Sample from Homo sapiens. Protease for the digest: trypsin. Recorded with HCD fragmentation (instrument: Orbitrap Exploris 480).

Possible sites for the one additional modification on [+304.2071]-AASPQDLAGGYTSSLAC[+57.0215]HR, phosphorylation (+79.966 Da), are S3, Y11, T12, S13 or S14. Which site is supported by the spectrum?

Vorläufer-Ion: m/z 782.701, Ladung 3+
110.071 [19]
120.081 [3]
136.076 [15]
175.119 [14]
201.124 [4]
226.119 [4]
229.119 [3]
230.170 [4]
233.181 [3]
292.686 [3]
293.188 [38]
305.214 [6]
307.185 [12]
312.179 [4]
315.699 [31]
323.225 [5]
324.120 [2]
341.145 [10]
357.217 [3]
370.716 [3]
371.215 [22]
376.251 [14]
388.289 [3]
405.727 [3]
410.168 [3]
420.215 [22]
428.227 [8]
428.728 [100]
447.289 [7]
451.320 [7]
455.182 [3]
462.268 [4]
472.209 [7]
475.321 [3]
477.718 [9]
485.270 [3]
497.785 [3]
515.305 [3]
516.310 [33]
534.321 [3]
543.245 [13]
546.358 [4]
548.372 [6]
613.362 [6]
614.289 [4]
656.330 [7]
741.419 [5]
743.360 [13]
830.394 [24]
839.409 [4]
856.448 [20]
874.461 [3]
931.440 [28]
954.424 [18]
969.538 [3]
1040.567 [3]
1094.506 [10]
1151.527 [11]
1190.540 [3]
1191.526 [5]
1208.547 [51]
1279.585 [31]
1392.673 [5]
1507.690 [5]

Position of the modification: S3. Written out: [+304.2071]-AAS[+79.9663]PQDLAGGYTSSLAC[+57.0215]HR. When tested against b6 at 954.424, y11 at 1208.547 and y12 at 1279.585, the placement at S3 holds and the placement at Y11 does not. The observation of y8 at 931.440, y11 at 1208.547 and y12 at 1279.585 is consistent with S3 and inconsistent with T12. Localization to S3 is in line with y8 at 931.440, y11 at 1208.547 and y12 at 1279.585; localization to S13 is not.

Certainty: 99%
Fragment assignments: 1208.547 = y11; 516.310 = b3-H3PO4; 1279.585 = y12; 931.440 = y8; 830.394 = y7; 856.448 = b6-H3PO4; 110.071 = imm(H); 954.424 = b6; 136.076 = imm(Y); 175.119 = y1; 376.251 = b1; 743.360 = y6; 543.245 = y4; 1151.527 = y10; 341.145 = int(PQD); 1094.506 = y9; 447.289 = b2; 656.330 = y5; 472.209 = y3; 613.362 = b4-H3PO4; 305.214 = whole tag; 741.419 = b5-H3PO4; 1392.673 = y13; 1507.690 = y14; 1191.526 = y11-NH3; 226.119 = int(PQ); 201.124 = int(SL); 312.179 = y2; 614.289 = b3; 1190.540 = y11-H2O; 969.538 = b7-H3PO4; 1040.567 = b8-H3PO4; 455.182 = y3-NH3; 229.119 = int(DL)